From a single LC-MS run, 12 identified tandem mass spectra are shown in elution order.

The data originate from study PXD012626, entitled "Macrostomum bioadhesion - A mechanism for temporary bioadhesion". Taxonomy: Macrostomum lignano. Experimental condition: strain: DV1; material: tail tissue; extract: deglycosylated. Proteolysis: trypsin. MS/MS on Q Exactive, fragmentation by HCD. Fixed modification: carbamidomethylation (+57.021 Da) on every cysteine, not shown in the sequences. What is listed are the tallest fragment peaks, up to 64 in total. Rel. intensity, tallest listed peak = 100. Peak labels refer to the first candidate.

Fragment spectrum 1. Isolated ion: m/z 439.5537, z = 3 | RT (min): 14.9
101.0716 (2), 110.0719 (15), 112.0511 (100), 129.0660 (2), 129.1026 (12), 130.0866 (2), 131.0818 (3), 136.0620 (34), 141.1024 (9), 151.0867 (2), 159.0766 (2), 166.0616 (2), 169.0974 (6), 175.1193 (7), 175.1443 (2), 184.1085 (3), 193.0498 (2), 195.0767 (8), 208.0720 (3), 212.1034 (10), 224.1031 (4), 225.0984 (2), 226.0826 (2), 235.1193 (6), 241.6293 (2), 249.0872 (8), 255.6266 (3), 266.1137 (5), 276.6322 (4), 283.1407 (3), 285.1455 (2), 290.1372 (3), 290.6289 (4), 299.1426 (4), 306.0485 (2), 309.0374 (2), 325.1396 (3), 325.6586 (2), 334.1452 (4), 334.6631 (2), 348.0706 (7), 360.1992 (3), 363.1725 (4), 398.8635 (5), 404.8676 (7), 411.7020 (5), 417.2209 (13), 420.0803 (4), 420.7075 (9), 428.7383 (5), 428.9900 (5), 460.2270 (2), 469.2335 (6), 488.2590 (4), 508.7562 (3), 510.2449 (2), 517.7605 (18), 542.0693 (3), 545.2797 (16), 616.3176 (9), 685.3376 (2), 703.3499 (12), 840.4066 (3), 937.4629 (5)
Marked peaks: y1 +R = 175.1193 | y4 +GGA = 360.1992 | y5 +G = 417.2209 | y6 +A = 488.2590 | y7 +G = 545.2797 | y8 +A = 616.3176 | y9 +S = 703.3499 | y10 +H = 840.4066 | y10++ = 420.7075 | y11 +P = 937.4629 | y11++ = 469.2335 | y12++ +P = 517.7605 | b2 +NP = 212.1034 | b3 +A = 283.1407 | y9-H2O = 685.3376 | y10-H2O++ = 411.7020 | y12-H2O++ = 508.7562 | b2-NH3 = 195.0767 | b3-NH3 = 266.1137 | b6-NH3++ = 299.1426 | a2 = 184.1085 | immonium H = 110.0719
Proposed peptide: NPAPPHSAGAGGGAR (confidence 99%)
Bond coverage: 11 of 14

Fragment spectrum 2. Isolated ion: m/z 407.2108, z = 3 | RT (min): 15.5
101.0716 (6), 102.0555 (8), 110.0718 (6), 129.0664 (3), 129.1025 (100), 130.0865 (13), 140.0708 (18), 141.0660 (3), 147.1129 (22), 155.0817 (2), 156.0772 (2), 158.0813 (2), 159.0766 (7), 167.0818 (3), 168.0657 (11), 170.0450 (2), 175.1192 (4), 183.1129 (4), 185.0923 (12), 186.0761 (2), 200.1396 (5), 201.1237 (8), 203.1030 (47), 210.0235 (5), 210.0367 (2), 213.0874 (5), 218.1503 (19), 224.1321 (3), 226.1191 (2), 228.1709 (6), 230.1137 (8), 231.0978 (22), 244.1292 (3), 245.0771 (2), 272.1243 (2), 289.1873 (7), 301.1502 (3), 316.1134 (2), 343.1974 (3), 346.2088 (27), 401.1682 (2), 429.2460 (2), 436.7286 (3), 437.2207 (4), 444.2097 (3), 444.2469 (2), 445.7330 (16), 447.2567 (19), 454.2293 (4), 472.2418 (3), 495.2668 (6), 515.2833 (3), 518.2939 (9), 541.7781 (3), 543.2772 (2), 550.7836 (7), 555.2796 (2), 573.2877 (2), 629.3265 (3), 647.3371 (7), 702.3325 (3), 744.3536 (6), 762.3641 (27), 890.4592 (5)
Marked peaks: y1 +K = 147.1129 | y2 +A = 218.1503 | y3 +A = 289.1873 | y4 +G = 346.2088 | y5 +T = 447.2567 | y5++ = 224.1321 | y6 +A = 518.2939 | y7 +E = 647.3371 | y8 +D = 762.3641 | y9 +K = 890.4592 | y9++ = 445.7330 | y10++ +V = 495.2668 | b2 +TE = 231.0978 | b5 +VKD = 573.2877 | b6 +E = 702.3325 | y1-H2O = 129.1025 | y1-NH3 = 130.0865 | y2-H2O = 200.1396 | y2-NH3 = 201.1237 | y5-H2O = 429.2460 | y7-H2O = 629.3265 | y8-H2O = 744.3536 | y9-H2O++ = 436.7286 | y9-NH3++ = 437.2207 | y11-H2O++ = 550.7836 | b2-H2O = 213.0874 | b5-H2O = 555.2796 | a2 = 203.1030 | int GA-CO = 101.0716 | int GA = 129.0664 | int TG-H2O = 141.0660 | int TG = 159.0766 | int VK = 228.1709 | int ATG = 230.1137 | int KD = 244.1292 | int DE = 245.0771 | int ATGA = 301.1502 | int DEA = 316.1134 | int VKD = 343.1974 | int KDEA = 444.2097 | int EVKD = 472.2418 | immonium E = 102.0555
Proposed peptide: TEVKDEATGAAK (confidence 99%)
Bond coverage: 10 of 11

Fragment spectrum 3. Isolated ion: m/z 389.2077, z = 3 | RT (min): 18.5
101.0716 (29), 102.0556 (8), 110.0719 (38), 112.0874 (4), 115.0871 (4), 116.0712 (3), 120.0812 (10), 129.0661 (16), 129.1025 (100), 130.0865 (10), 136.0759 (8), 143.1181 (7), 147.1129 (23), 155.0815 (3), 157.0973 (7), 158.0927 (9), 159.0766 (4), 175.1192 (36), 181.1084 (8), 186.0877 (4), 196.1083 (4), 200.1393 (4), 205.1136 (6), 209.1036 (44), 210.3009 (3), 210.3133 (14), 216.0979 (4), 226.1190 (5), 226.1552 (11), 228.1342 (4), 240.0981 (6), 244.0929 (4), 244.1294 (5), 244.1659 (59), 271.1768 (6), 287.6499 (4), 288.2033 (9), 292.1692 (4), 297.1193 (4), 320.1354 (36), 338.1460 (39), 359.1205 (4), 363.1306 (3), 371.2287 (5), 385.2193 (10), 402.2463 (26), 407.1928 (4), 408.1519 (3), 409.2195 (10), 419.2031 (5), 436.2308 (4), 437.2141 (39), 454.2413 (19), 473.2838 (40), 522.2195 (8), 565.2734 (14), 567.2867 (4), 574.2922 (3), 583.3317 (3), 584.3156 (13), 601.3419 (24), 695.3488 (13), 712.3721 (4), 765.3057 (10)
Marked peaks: y1 +R = 175.1192 | y2 +L = 288.2033 | y3 +N = 402.2463 | y4 +A = 473.2838 | y5 +Q = 601.3419 | b2 +HA = 209.1036 | b3 +E = 338.1460 | b4 +V = 437.2141 | b5 +Q = 565.2734 | y1-NH3 = 158.0927 | y2-NH3 = 271.1768 | y3-NH3 = 385.2193 | y5-NH3 = 584.3156 | y6-NH3 = 712.3721 | b3-H2O = 320.1354 | b4-H2O = 419.2031 | a2 = 181.1084 | a4 = 409.2195 | int AN = 186.0877 | int VQ-CO = 200.1393 | int VQ = 228.1342 | immonium Q = 101.0716 | immonium E = 102.0556 | immonium H = 110.0719 | immonium R-NH3 = 112.0874
Proposed peptide: HAEVQQANLR (confidence 99%)
Bond coverage: 8 of 9

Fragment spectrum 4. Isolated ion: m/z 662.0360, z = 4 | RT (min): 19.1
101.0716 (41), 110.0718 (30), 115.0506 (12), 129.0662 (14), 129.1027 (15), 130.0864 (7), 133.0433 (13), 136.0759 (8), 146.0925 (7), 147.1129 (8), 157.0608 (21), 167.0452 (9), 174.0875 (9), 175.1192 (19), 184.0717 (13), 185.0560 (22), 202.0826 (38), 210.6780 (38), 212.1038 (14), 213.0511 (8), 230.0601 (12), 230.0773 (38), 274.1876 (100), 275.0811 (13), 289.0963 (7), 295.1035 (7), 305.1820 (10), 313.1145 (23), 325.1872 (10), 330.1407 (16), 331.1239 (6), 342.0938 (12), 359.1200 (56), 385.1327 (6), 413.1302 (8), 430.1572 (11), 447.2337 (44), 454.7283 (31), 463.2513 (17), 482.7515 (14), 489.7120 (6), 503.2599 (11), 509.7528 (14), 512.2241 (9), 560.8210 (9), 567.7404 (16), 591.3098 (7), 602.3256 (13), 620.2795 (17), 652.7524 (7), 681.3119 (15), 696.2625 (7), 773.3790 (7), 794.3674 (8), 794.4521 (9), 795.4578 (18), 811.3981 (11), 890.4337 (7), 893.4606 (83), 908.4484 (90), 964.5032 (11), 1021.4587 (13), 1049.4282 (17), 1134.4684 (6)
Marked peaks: y1 +K = 147.1129 | y3 +GT = 305.1820 | y5 +GT = 463.2513 | y6 +Q = 591.3098 | y8 +GY = 811.3981 | y9 +P = 908.4484 | y9++ = 454.7283 | y15++ = 794.3674 | y19++ = 1021.4587 | y19+++ = 681.3119 | b2 +SN = 202.0826 | b3 +Q = 330.1407 | y1-H2O = 129.1027 | y1-NH3 = 130.0864 | y9-H2O = 890.4337 | y10-H2O++ = 509.7528 | b2-H2O = 184.0717 | b2-NH3 = 185.0560 | b3-NH3 = 313.1145 | a2 = 174.0875 | immonium Q = 101.0716 | immonium H = 110.0718 | immonium C(cam) = 133.0433 | immonium Y = 136.0759
Proposed peptide: SNQCNPNNEHYGGHQPGYQGTGTK (confidence 90%)
Bond coverage: 10 of 23; Protein's organism: Macrostomum lignano

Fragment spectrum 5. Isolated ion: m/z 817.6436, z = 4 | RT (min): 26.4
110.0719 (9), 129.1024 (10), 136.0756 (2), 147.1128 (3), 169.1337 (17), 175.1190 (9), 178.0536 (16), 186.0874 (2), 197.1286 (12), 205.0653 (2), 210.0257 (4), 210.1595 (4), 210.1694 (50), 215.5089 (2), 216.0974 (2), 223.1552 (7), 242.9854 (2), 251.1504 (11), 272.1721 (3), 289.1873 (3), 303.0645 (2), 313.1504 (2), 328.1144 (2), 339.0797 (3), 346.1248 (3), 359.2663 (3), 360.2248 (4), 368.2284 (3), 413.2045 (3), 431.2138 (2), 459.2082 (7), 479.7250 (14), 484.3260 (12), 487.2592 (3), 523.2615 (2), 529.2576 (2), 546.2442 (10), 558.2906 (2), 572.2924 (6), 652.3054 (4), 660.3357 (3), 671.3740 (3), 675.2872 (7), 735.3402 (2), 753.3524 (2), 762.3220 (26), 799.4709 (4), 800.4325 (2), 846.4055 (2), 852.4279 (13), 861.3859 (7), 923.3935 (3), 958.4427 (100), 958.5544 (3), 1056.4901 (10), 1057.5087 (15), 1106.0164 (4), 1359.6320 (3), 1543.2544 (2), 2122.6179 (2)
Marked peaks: y1 +R = 175.1190 | y2 +P = 272.1721 | y5 +GGC = 546.2442 | y6 +E = 675.2872 | y7 +S = 762.3220 | y8 +V = 861.3859 | y9 +P = 958.4427 | y9++ = 479.7250 | y10 +V = 1057.5087 | y10++ = 529.2576 | b2 +HL = 251.1504 | b5 +GNT = 523.2615 | b6 +E = 652.3054 | b7 +T = 753.3524 | b8 +V = 852.4279 | b22++ = 1056.4901 | b23++ +V = 1106.0164 | b7-H2O = 735.3402 | b17-NH3++ = 846.4055 | a2 = 223.1552 | int VP-CO = 169.1337 | int GQ = 186.0874 | int VP = 197.1286 | int M[+15.9949]G = 205.0653 | int NT = 216.0974 | int PVSE = 413.2045 | int TETV = 431.2138 | immonium H = 110.0719
Proposed peptide: HLGNTETVSNKPTGQGSAM[+15.9949]GGAVVPVSEGGCPR (confidence 90%)
Bond coverage: 14 of 32; Protein's organism: Macrostomum lignano

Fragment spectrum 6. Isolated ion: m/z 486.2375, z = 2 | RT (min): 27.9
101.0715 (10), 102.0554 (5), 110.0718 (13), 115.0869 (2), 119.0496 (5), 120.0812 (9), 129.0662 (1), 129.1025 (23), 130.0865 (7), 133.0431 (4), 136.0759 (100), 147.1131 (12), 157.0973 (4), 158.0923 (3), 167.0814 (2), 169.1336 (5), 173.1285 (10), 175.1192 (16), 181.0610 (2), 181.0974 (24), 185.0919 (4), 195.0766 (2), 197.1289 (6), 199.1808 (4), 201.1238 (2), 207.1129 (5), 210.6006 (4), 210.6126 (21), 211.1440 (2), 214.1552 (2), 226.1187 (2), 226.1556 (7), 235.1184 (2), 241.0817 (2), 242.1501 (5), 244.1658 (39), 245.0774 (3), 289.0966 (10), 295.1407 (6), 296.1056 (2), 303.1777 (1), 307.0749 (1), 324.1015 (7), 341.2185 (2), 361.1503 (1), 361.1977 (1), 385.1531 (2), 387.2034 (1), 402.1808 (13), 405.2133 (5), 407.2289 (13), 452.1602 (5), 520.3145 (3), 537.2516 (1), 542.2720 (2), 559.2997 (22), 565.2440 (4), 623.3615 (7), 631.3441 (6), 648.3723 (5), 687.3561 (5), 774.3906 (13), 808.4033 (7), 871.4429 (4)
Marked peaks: y1 +K = 147.1131 | y2 +P = 244.1658 | y3 +Y = 407.2289 | y4 +L = 520.3145 | y5 +Q = 648.3723 | y6 +C = 808.4033 | b2 +YC = 324.1015 | b3 +Q = 452.1602 | b4 +L = 565.2440 | y1-H2O = 129.1025 | y1-NH3 = 130.0865 | y2-H2O = 226.1556 | y5-NH3 = 631.3441 | a2 = 296.1056 | a4 = 537.2516 | int QL-CO = 214.1552 | int QL = 242.1501 | int CQ = 289.0966 | int CQL = 402.1808 | int QLY = 405.2133 | immonium Q = 101.0715 | immonium C(cam) = 133.0431 | immonium Y = 136.0759
Proposed peptide: YCQLYPK (confidence 99%)
Bond coverage: 6 of 6

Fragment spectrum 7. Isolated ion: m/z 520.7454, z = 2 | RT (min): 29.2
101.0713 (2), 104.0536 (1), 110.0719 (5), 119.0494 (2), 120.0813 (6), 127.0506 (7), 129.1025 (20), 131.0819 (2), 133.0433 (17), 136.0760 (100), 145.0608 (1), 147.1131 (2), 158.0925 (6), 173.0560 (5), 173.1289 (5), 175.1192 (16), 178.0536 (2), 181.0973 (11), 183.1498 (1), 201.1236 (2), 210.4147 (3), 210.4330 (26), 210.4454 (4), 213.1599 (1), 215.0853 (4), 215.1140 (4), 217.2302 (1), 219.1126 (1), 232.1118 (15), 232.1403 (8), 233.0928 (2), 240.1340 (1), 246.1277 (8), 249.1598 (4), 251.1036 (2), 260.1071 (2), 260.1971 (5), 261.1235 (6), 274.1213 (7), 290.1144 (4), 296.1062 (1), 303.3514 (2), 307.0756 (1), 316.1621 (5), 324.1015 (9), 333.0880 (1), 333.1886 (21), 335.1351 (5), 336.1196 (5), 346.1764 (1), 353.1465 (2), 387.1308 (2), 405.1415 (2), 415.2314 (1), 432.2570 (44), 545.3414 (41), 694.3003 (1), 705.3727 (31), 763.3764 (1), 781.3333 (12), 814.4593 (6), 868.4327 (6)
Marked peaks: y1 +R = 175.1192 | y2 +G = 232.1403 | y3 +T = 333.1886 | y4 +V = 432.2570 | y5 +I = 545.3414 | y6 +C = 705.3727 | y7 +Y = 868.4327 | b2 +GD = 173.0560 | b3 +Y = 336.1196 | y1-NH3 = 158.0925 | y2-NH3 = 215.1140 | y3-NH3 = 316.1621 | y4-NH3 = 415.2314 | a2 = 145.0608 | int VT-CO = 173.1289 | int VT = 201.1236 | int IV = 213.1599 | int CI-CO = 246.1277 | int CI = 274.1213 | int YC-CO = 296.1062 | int YC = 324.1015 | immonium C(cam) = 133.0433 | immonium Y = 136.0760
Proposed peptide: GDYCIVTGR (confidence 99%)
Bond coverage: 7 of 8

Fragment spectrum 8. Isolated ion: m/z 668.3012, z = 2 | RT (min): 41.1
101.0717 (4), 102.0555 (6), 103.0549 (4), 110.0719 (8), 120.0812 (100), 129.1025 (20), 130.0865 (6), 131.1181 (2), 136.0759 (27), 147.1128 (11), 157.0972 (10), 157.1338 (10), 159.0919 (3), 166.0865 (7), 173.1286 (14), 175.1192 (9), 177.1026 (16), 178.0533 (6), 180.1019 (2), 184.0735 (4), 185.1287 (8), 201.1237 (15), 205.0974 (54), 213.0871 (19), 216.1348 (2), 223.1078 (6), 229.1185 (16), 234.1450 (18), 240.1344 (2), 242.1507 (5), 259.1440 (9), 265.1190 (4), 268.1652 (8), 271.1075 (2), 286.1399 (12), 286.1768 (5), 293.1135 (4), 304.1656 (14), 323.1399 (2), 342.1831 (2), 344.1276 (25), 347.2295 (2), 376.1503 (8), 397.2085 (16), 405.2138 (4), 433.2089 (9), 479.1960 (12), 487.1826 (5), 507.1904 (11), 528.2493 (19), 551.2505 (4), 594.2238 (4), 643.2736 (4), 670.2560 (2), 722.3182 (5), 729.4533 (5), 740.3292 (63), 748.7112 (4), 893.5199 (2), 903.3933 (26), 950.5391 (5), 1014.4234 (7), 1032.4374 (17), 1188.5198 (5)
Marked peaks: y1 +K = 147.1128 | y2 +S = 234.1450 | y3 +Y = 397.2085 | y4 +M = 528.2493 | y5 +D = 643.2736 | y6 +P = 740.3292 | y7 +Y = 903.3933 | y8 +E = 1032.4374 | y10 +GV = 1188.5198 | b2 +FG = 205.0974 | b3 +V = 304.1656 | b4 +E = 433.2089 | y1-H2O = 129.1025 | y1-NH3 = 130.0865 | y2-H2O = 216.1348 | y6-H2O = 722.3182 | y8-H2O = 1014.4234 | a2 = 177.1026 | a4 = 405.2138 | int GV = 157.0972 | int VE-CO = 201.1237 | int PD = 213.0871 | int VE = 229.1185 | int EY-CO = 265.1190 | int GVE = 286.1399 | int EY = 293.1135 | int PDM = 344.1276 | int YPD = 376.1503 | int YPDM = 507.1904 | int PDMYS = 594.2238 | immonium E = 102.0555 | immonium F = 120.0812 | immonium Y = 136.0759
Proposed peptide: FGVEYPDMYSK (confidence 99%)
Bond coverage: 10 of 10; Protein's organism: Macrostomum lignano

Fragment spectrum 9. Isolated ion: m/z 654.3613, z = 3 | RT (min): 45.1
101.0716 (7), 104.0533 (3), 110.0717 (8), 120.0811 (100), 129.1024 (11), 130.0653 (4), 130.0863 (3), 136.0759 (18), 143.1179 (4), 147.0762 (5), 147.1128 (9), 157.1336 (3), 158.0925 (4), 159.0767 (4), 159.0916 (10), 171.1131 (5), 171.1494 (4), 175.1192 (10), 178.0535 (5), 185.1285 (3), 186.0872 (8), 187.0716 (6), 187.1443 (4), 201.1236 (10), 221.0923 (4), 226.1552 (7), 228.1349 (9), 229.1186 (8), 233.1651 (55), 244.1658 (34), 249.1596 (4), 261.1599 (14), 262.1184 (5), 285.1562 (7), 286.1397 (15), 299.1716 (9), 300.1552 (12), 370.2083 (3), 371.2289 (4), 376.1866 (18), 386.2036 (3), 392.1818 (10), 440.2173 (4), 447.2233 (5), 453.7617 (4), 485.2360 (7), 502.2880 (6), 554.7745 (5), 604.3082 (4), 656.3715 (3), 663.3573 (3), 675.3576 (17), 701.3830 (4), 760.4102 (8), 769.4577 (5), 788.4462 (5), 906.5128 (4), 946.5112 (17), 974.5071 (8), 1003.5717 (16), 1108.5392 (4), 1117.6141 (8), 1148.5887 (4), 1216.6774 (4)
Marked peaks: y1 +K = 147.1128 | y2 +P = 244.1658 | y6 = 656.3715 | y7 +L = 769.4577 | y8 +H = 906.5128 | y8++ = 453.7617 | y9 +P = 1003.5717 | y9++ = 502.2880 | y10 +N = 1117.6141 | y11 +V = 1216.6774 | y13++ +NA = 701.3830 | b2 +FL = 261.1599 | b3 +D = 376.1866 | b4 +A = 447.2233 | y1-H2O = 129.1024 | y1-NH3 = 130.0863 | y2-H2O = 226.1552 | a2 = 233.1651 | int AV-CO = 143.1179 | int AI-CO = 157.1336 | int NA-CO = 158.0925 | int DA-CO = 159.0767 | int AV = 171.1131 | int AI = 185.1285 | int NA = 186.0872 | int DA = 187.0716 | int LD-CO = 201.1236 | int IN = 228.1349 | int LD = 229.1186 | int NAV = 285.1562 | int AIN = 299.1716 | int LDA = 300.1552 | int AINA = 370.2083 | immonium Q = 101.0716 | immonium H = 110.0717 | immonium F = 120.0811
Proposed peptide: FLDAINAVNPHLQNGLPK (confidence 99%)
Bond coverage: 12 of 17

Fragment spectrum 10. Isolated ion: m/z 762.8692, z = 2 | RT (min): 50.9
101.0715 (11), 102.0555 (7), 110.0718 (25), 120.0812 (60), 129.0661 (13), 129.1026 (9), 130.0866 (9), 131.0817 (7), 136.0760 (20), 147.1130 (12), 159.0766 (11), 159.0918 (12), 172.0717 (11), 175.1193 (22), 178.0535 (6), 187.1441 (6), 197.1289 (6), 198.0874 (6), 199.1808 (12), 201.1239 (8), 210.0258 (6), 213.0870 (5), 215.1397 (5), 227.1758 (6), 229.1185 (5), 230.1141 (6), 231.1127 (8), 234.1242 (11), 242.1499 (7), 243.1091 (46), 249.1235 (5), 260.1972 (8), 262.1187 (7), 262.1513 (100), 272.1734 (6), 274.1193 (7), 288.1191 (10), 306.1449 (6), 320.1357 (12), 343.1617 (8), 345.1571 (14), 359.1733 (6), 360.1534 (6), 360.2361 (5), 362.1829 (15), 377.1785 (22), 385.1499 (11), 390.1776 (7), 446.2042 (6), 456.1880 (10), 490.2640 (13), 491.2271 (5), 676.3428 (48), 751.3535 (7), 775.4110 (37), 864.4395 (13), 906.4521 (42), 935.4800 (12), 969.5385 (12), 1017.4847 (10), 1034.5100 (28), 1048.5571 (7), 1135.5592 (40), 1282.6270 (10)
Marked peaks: y1 +R = 175.1193 | y2 +S = 262.1513 | y3 +D = 377.1785 | y4 +L = 490.2640 | y5 +W = 676.3428 | y6 +V = 775.4110 | y7 +M = 906.4521 | y8 +Q = 1034.5100 | y9 +T = 1135.5592 | y10 +F = 1282.6270 | b2 +AG = 129.0661 | b3 +N = 243.1091 | b4 +F = 390.1776 | b5 +T = 491.2271 | y3-NH3 = 360.1534 | y8-NH3 = 1017.4847 | a2 = 101.0715 | a4 = 362.1829 | int GN = 172.0717 | int LD-CO = 201.1239 | int LD = 229.1185 | int TQ = 230.1141 | int FT-H2O = 231.1127 | int NF-CO = 234.1242 | int FT = 249.1235 | int NF = 262.1187 | int QMV = 359.1733 | immonium F = 120.0812 | immonium W = 159.0918
Proposed peptide: AGNFTQMVWLDSR (confidence 99%)
Bond coverage: 11 of 12

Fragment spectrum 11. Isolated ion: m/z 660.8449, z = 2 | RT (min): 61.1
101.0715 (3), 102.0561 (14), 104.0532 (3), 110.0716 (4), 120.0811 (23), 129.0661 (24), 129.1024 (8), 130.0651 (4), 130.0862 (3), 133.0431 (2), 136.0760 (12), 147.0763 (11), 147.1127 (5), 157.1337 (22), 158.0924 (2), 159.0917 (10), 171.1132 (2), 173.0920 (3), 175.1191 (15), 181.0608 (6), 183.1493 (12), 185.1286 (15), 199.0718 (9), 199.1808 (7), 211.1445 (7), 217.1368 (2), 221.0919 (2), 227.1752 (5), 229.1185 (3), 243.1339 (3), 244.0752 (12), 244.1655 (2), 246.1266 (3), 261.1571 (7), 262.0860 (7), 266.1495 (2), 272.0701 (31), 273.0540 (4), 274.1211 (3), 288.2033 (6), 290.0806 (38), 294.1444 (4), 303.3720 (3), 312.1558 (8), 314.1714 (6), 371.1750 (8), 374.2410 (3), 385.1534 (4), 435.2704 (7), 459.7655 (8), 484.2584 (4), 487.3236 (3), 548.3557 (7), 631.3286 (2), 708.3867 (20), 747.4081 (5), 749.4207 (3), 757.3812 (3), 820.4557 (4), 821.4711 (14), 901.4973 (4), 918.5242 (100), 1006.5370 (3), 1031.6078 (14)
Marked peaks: y1 +R = 175.1191 | y2 +L = 288.2033 | y3 +F = 435.2704 | y4 +L = 548.3557 | y5 +C = 708.3867 | y6 +L = 821.4711 | y7 +P = 918.5242 | y7++ = 459.7655 | y8 +L = 1031.6078 | b2 +EC = 290.0806 | y1-NH3 = 158.0924 | y7-NH3 = 901.4973 | b2-H2O = 272.0701 | b3-H2O = 385.1534 | a1 = 102.0561 | a2 = 262.0860 | int LP-CO = 183.1493 | int LP = 211.1445 | int CL-CO = 246.1266 | int CL = 274.1211 | int CLP = 371.1750 | int LFL = 374.2410 | int CLPL = 484.2584 | int PLCLF = 631.3286 | immonium F = 120.0811 | immonium C(cam) = 133.0431
Proposed peptide: ECLPLCLFLR (confidence 99%)
Bond coverage: 8 of 9

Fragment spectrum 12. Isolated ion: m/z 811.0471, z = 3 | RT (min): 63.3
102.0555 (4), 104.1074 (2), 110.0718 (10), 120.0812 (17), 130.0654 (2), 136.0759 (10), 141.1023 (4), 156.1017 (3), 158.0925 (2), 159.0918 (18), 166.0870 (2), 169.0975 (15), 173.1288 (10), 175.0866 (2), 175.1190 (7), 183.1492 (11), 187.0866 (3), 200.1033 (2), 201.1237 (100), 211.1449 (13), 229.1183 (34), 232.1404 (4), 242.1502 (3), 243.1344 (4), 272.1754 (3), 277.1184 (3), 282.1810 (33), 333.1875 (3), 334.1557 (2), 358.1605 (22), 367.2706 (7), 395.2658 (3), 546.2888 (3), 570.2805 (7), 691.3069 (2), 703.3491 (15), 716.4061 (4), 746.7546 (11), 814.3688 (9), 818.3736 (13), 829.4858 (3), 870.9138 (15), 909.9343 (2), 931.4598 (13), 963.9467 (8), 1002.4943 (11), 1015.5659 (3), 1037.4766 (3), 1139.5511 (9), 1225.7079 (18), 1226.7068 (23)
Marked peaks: y1 +R = 175.1190 | y2 +G = 232.1404 | y3 +T = 333.1875 | y6 +NQQ = 703.3491 | y7 +D = 818.3736 | y8 +L = 931.4598 | y9 +A = 1002.4943 | y10 +H = 1139.5511 | y10++ = 570.2805 | y14++ = 814.3688 | y15++ +L = 870.9138 | y16++ +W = 963.9467 | y17++ +F = 1037.4766 | b2 +DI = 229.1183 | b3 +E = 358.1605 | b5 +FW = 691.3069 | y1-NH3 = 158.0925 | a2 = 201.1237 | int IE = 243.1344 | int EF = 277.1184 | int FW = 334.1557 | immonium E = 102.0555 | immonium H = 110.0718 | immonium F = 120.0812 | immonium W = 159.0918
Proposed peptide: DIEFWLEETEHALDNQQTGR (confidence 99%)
Bond coverage: 13 of 19